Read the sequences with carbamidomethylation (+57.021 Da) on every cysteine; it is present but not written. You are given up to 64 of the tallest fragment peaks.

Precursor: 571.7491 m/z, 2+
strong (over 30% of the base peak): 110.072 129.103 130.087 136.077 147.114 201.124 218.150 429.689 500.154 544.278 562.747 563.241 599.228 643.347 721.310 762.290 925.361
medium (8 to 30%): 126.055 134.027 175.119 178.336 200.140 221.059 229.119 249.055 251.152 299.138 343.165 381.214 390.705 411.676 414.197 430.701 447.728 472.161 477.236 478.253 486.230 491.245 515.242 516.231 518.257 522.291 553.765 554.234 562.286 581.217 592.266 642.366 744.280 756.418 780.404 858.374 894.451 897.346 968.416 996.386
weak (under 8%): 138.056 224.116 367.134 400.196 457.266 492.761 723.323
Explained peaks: none
Peptide call: unassigned

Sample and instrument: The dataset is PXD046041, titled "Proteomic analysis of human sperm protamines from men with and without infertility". The sample was prepared from Homo sapiens. Conditions of this sample: material: sperm; extract: acid-extracted protamines, gel bands of protamine 1 and 2. Protein cleavage by trypsin. The mass spectrometer was Orbitrap Fusion Lumos.